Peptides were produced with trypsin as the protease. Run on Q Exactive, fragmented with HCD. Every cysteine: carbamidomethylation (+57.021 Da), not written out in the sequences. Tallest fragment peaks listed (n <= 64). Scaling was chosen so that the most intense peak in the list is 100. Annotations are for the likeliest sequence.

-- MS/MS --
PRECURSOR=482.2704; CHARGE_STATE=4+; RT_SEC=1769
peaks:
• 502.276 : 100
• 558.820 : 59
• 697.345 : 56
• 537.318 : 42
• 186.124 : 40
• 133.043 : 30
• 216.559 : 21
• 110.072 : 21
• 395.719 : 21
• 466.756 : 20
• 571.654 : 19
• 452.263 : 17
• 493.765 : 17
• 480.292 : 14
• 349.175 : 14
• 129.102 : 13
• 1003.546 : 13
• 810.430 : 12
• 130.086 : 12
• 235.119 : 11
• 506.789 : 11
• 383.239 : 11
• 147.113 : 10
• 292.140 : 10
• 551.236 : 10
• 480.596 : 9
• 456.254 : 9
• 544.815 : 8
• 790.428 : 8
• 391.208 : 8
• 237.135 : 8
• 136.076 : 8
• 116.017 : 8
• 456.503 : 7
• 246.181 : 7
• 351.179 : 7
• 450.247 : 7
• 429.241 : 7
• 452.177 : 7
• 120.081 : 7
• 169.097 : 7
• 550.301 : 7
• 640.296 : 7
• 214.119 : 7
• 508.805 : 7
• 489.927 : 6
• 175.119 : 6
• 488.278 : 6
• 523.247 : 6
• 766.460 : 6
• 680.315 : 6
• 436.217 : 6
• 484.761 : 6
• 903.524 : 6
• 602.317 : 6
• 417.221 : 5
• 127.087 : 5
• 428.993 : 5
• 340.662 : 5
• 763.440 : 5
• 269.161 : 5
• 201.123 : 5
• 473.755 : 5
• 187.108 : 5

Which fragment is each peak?
147.113 is y1 +K; 246.181 is y2 +V; 383.239 is y3 +H; 480.292 is y4 +P; 537.318 is y5 +G; 269.161 is y5^2; 697.345 is y6 +C; 349.175 is y6^2; 810.430 is y7 +L; 571.654 is y15^3; 428.993 is y15^4; 214.119 is b2 +NV; 351.179 is b3 +H; 417.221 is b7^2; 466.756 is b8^2 +V; 1003.546 is b9 +A; 502.276 is b9^2; 558.820 is b10^2 +L; 129.102 is y1-H2O; 130.086 is y1-NH3; 680.315 is y6-NH3; 340.662 is y6-NH3^2; 493.765 is b9-NH3^2; 550.301 is b10-NH3^2; 186.124 is a2; 201.123 is TV internal; 235.119 is PH internal; 237.135 is VH internal; 292.140 is GPH internal; 391.208 is GPHV internal; 110.072 is imm H; 133.043 is imm C(cam); 429.241 is y15^4 M+1

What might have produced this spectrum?
NVHQRPTVALLCGPHVK [99%]